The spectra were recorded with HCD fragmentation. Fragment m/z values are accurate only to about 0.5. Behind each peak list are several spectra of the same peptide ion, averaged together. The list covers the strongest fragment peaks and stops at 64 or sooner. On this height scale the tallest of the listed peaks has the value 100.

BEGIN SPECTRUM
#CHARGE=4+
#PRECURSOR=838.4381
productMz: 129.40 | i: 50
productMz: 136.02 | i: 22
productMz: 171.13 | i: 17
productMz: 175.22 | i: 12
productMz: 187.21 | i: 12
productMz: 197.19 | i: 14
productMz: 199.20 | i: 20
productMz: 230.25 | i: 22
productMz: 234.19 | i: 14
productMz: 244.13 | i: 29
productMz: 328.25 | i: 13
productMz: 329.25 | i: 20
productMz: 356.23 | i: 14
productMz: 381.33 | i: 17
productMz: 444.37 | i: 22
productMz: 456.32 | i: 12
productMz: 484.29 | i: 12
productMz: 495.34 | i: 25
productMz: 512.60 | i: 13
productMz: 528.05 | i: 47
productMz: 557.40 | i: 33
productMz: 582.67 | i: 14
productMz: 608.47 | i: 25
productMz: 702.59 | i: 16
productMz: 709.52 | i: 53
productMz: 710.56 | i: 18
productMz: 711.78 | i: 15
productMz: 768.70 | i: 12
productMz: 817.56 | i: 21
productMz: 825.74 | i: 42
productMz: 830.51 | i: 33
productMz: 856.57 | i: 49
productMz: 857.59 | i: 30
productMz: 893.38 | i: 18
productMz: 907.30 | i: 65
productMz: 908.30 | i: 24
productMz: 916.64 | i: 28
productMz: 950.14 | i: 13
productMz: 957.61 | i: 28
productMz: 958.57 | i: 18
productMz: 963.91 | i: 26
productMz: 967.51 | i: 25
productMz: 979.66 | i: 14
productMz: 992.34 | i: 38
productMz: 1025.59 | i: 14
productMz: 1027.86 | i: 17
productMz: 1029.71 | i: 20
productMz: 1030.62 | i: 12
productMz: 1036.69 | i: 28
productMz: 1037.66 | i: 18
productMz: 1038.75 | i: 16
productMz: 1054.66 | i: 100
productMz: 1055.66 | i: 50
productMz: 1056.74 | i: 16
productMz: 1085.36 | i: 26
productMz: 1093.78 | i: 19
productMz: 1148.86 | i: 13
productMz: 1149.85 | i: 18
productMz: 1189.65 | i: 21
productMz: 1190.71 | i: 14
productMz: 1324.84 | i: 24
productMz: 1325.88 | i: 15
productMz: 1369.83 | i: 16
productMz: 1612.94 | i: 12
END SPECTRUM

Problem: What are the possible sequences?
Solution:
#1 TKVDLPEELIFHINYLGADQPTFTLNFSK	0.99

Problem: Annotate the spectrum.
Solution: b2 at 230.25, y2 at 234.19, b3 at 329.25, y3 at 381.33, b4 at 444.37, y4 at 495.34, y9++ at 528.05, b5 at 557.40, y5 at 608.47, y6 at 709.52, y6 isotope at 710.56, b13++ at 768.70, b14++ at 825.74, y7 at 856.57, y7 isotope at 857.59, b15++ at 907.30, y8 at 957.61, y8 isotope at 958.57, b16++ at 963.91, b17++ at 992.34, b9 at 1025.59, b18++ at 1027.86, y9-H2O at 1036.69, y9 at 1054.66, y9 isotope at 1055.66, b19++ at 1085.36

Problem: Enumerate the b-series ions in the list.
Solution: b2, b3, b4, b5, b9, b13, b14, b15, b16, b17, b18 and b19.

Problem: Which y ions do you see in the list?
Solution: y2, y3, y4, y5, y6, y7, y8 and y9.

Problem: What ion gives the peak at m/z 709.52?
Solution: m/z 709.52 = y6; the last 6 residues (TLNFSK), charge 1+.

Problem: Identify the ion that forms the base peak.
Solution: The peak at m/z 1054.66 is y9: the last 9 residues (PTFTLNFSK), charge 1+.